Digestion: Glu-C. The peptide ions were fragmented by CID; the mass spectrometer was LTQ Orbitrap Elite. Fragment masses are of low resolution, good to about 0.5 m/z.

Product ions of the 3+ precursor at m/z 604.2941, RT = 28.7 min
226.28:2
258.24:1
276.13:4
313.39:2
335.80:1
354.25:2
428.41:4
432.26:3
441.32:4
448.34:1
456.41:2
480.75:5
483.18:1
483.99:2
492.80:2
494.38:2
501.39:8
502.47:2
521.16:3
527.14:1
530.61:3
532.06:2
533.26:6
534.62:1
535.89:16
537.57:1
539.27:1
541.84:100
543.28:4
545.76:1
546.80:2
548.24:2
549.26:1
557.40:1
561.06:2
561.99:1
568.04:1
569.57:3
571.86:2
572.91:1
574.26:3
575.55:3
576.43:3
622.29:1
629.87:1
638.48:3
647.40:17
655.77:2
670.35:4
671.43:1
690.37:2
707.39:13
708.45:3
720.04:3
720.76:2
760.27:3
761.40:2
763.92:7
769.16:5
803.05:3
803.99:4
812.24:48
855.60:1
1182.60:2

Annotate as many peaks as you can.
276.13 y2 +QE, 432.26 y3 +R, 533.26 y4 +T, 670.35 y5 +H, 428.41 y7++ +GQ, 543.28 y9++ +TE, 1182.60 y10 +P, 720.04 y12++ +KQ, 812.24 y14++ +PS, 541.84 y14+++, 501.39 b5, 803.05 y14-H2O++, 535.89 y14-H2O+++, 502.47 b5 13C, 671.43 y5 13C

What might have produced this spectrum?
1. STPSKQPTEGQHTRQE (confidence 99%)